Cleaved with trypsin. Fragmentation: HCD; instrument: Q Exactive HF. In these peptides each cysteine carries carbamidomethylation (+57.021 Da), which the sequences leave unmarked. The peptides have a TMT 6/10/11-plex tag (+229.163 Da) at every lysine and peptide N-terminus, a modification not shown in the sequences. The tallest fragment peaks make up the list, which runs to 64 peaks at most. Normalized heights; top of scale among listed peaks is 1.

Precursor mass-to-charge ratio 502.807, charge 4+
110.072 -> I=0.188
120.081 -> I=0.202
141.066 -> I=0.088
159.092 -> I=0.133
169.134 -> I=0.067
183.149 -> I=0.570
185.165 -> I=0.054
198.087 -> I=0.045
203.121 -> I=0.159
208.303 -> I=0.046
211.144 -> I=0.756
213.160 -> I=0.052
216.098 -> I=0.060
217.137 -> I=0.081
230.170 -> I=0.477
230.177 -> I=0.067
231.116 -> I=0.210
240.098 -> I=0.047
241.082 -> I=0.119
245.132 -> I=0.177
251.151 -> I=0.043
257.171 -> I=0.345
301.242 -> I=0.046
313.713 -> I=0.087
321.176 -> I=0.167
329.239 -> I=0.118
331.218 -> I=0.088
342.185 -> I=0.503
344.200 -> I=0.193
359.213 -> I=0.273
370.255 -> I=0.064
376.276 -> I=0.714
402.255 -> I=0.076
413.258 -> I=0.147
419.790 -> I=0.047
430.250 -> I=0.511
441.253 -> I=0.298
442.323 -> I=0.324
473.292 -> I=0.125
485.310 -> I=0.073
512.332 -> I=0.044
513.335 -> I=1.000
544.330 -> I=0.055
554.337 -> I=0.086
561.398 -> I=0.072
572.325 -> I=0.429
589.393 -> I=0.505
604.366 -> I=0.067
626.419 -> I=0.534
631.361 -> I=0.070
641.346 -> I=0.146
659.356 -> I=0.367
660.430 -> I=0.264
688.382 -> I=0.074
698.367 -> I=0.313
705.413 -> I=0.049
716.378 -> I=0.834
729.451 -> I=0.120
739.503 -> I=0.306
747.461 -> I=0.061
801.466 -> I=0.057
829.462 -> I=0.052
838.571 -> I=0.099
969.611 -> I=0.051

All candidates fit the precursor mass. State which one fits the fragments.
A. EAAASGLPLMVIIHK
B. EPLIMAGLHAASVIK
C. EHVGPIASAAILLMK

EAAASGLPLMVIIHK, listed as A.

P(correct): 99%
Marked peaks:
110.072 imm(H)
183.149 internal LP-CO
185.165 internal VI-CO
198.087 internal ASG-H2O
203.121 internal MV-CO
211.144 internal LP
213.160 internal VI
216.098 internal ASG
217.137 internal LM-CO
230.170 cleaved tag
231.116 internal MV
245.132 internal LM
251.151 internal IH
257.171 y2++
313.713 y3++
331.218 a1
342.185 internal PLM
344.200 internal LMV
359.213 b1
370.255 y4++
376.276 y1
402.255 a2
413.258 y14++++
419.790 y5++
430.250 b2
441.253 internal PLMV
473.292 a3
485.310 y6++
513.335 y2
544.330 a4
554.337 internal PLMVI
572.325 b4
626.419 y3
631.361 a5
641.346 b5-H2O
659.356 b5
688.382 a6
698.367 b6-H2O
716.378 b6
739.503 y4
801.466 a7
829.462 b7
838.571 y5
969.611 y6